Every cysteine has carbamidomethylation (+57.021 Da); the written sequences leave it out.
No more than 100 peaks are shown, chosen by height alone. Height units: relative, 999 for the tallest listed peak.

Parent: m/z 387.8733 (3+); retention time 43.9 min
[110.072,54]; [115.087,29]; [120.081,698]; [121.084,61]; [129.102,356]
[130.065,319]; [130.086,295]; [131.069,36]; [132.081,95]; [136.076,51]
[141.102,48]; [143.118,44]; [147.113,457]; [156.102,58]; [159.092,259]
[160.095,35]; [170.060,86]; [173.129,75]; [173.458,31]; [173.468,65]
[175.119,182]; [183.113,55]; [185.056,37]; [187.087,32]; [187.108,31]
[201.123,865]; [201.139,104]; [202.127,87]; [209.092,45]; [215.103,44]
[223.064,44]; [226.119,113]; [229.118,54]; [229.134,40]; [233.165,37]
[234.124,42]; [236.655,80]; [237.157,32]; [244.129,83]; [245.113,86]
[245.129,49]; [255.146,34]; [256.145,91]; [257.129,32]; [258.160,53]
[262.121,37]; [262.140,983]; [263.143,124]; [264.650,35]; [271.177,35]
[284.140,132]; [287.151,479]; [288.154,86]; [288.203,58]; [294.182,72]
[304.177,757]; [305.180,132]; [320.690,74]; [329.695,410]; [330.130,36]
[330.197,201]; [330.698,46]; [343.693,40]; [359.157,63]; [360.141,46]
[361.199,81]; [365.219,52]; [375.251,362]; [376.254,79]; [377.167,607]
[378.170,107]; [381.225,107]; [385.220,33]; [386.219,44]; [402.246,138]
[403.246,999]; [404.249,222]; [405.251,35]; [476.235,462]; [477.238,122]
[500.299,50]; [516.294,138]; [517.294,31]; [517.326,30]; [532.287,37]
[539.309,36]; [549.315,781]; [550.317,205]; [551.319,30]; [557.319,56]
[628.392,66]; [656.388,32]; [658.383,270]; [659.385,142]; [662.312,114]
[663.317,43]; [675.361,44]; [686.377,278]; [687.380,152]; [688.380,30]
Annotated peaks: 403.246 (b3) | 262.140 (y2) | 304.177 (b2) | 120.081 (imm(F)) | 377.167 (y3) | 287.151 (b2-NH3) | 476.235 (y4) | 147.113 (y1) | 375.251 (a3) | 129.102 (y1-H2O) | 130.086 (y1-NH3) | 686.377 (b5) | 658.383 (a5) | 159.092 (imm(W)) | 404.249 (b3 M+1) | 687.380 (b5 M+1) | 659.385 (a5 M+1) | 305.180 (b2 M+1) | 284.140 (internal PW) | 263.143 (y2 M+1) | 477.238 (y4 M+1) | 662.312 (y5) | 378.170 (y3 M+1) | 256.145 (internal PW-CO) | 288.154 (b2-NH3 M+1) | 245.113 (y2-NH3) | 244.129 (y2-H2O) | 376.254 (a3 M+1) | 359.157 (y3-H2O) | 121.084 (imm(F) M+1) | 500.299 (b4) | 360.141 (y3-NH3) | 215.103 (internal VD) | 386.219 (b3-NH3) | 663.317 (y5 M+1) | 343.693 (b5++) | 330.130 (internal VDD) | 539.309 (internal RVPW) | 160.095 (imm(W) M+1) | 405.251 (b3 M+2) | 187.108 (internal VD-CO) | 688.380 (b5 M+2)
Sequence: FRVPWVDDK (prob. 99%)
PTMs: none
Calculated mass: 1160.5978 Da
Precursor error: +0.2 ppm
Share of listed intensity explained: 62%
Cleavages seen: 7 of 8
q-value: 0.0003
Measured neutral mass: 1160.598 Da
Order not shown by the fragments: F1-R2

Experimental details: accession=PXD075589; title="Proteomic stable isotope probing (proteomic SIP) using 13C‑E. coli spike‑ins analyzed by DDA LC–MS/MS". Sample details: organism: mouse gut microbiome with Escherichia coli spike-in; material: feces peptides spiked with E. coli peptides; treatment: 13C-labeled E. coli peptide spike-in; dose: 2 atom% 13C. Enzyme used for proteolysis: trypsin. Mass spectrometer: Orbitrap Fusion. Fragmentation method: HCD.